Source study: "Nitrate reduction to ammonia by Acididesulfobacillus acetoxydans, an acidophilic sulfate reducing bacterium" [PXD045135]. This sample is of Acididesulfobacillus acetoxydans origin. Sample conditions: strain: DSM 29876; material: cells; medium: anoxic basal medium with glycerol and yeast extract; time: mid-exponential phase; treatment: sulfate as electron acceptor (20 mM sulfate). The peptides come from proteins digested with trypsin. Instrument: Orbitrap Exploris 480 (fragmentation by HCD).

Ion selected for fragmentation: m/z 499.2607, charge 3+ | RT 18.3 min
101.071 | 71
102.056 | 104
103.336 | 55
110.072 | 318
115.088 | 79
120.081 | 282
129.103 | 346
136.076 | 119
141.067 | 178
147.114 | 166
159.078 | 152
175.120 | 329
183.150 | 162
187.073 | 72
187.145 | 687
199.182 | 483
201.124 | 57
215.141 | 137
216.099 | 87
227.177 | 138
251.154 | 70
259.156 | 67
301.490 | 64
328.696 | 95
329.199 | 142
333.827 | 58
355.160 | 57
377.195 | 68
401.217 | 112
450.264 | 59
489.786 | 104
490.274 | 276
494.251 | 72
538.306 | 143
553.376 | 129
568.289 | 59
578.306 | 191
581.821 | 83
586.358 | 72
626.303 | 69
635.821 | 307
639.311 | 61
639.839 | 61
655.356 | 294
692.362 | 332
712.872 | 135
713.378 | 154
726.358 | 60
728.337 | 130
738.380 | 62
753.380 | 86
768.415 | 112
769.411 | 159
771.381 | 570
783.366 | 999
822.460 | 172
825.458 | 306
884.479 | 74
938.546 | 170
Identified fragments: 110.072 imm(H); 120.081 imm(F); 129.103 y1-H2O; 147.114 y1; 159.078 a2; 187.073 b2; 538.306 y10++; 581.821 y11++; 655.356 y6; 712.872 y13++; 713.378 y13++ 13C; 728.337 b7; 825.458 y8; 938.546 y9
Top hit: ADFSHLGLSNAHVK
Estimated confidence: secure
Precursor error: +1.6 ppm
Bond coverage: 9 of 13
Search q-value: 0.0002
Source protein: MCRA family (DEACI_2923, A0A8S0W4C8)
Protein's organism: Acididesulfobacillus acetoxydans